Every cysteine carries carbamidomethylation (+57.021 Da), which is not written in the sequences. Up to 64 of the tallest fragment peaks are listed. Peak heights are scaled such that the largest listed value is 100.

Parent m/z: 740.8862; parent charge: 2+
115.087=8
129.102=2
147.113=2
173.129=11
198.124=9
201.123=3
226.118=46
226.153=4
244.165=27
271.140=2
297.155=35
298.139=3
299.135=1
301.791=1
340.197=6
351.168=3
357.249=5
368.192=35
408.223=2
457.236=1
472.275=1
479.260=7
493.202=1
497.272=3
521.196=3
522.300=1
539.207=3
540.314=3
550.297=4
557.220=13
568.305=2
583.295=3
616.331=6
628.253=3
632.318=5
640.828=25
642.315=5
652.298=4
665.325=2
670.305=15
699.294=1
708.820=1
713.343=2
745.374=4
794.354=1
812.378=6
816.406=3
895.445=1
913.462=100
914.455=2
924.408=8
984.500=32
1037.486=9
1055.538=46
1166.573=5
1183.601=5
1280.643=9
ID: SLPQAAPAEGSDIPK
How sure: 99%
Modifications: none | Elemental formula: C64H105N17O23 | Calculated mass: 1479.7569 Da | Precursor mass error: +0.6 ppm | Intensity explained: 84% | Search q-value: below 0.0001 | Observed mass: 1479.758 Da | Order not shown by the fragments: S1-L2, G10-S11
Fragment matches:
115.087=8 ?
129.102=2 y_1-H2O
147.113=2 y_1
173.129=11 a_2
198.124=9 internal-PQ-CO
201.123=3 b_2
226.118=46 internal-PQ
226.153=4 y_2-H2O
244.165=27 y_2
271.140=2 internal-QAA
297.155=35 internal-PQA
298.139=3 internal-PAE
299.135=1 ?
301.791=1 ?
340.197=6 ?
351.168=3 ?
357.249=5 y_3
368.192=35 internal-PQAA
408.223=2 b_4-H2O
457.236=1 y_9 2+
472.275=1 y_4
479.260=7 b_5-H2O
493.202=1 ?
497.272=3 b_5
521.196=3 ?
522.300=1 ?
539.207=3 ?
540.314=3 a_6
550.297=4 b_6-H2O
557.220=13 internal-PAEGSD
568.305=2 b_6
583.295=3 y_12-H2O 2+
616.331=6 y_6
628.253=3 ?
632.318=5 y_13-NH3 2+
640.828=25 y_13 2+
642.315=5 ?
652.298=4 ?
665.325=2 ?
670.305=15 ?
699.294=1 ?
708.820=1 ?
713.343=2 ?
745.374=4 y_7
794.354=1 ?
812.378=6 ?
816.406=3 y_8
895.445=1 y_9-H2O
913.462=100 y_9
914.455=2 ?
924.408=8 ?
984.500=32 y_10
1037.486=9 ?
1055.538=46 y_11
1166.573=5 y_12-NH3
1183.601=5 y_12
1280.643=9 y_13

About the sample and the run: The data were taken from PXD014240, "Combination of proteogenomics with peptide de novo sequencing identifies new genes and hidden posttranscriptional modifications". Source organism: Sordaria macrospora. Recorded for this sample: strain: R19027 (wild type); genotype: wild type; genome: PRJNA391581; material: mycelium; time: 7 days; medium: BMM liquid medium; method: trypsin digestion, pH 8. Proteins were proteolysed with trypsin.